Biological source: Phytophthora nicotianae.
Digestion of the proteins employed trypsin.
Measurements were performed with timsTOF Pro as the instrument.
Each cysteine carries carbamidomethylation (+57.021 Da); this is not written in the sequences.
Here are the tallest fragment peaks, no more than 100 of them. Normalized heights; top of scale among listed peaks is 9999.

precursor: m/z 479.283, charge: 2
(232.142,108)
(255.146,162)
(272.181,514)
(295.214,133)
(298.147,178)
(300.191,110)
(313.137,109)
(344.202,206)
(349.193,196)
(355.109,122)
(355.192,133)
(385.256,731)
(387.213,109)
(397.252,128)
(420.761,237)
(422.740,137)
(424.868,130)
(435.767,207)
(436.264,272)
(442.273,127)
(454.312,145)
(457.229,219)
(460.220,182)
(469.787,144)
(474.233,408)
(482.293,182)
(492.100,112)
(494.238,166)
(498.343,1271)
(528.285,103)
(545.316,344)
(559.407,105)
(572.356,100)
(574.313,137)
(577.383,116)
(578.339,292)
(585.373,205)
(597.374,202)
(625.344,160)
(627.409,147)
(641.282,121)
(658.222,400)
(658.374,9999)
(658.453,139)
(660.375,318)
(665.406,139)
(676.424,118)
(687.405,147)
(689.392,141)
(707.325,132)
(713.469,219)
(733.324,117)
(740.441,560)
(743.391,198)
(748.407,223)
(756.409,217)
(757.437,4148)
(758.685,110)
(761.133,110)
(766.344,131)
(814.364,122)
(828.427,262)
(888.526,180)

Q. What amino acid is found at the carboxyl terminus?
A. Arginine [R].

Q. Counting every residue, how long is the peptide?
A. It has 8 residues.

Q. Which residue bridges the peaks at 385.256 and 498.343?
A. Observed difference: 113.087. Matching residue: leucine or isoleucine (L/I). Residue mass: 113.084.

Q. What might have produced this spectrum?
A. SLVCLIPR, probability 0.99

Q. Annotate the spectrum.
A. {"255.146": "y2-NH3", "300.191": "b3", "385.256": "y3", "435.767": "y7++", "460.220": "b4", "498.343": "y4", "658.374": "y5", "757.437": "y6"}

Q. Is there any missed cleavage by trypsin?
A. No site was missed.

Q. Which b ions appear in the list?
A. b3 and b4.

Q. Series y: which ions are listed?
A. y3, y4, y5, y6 and y7.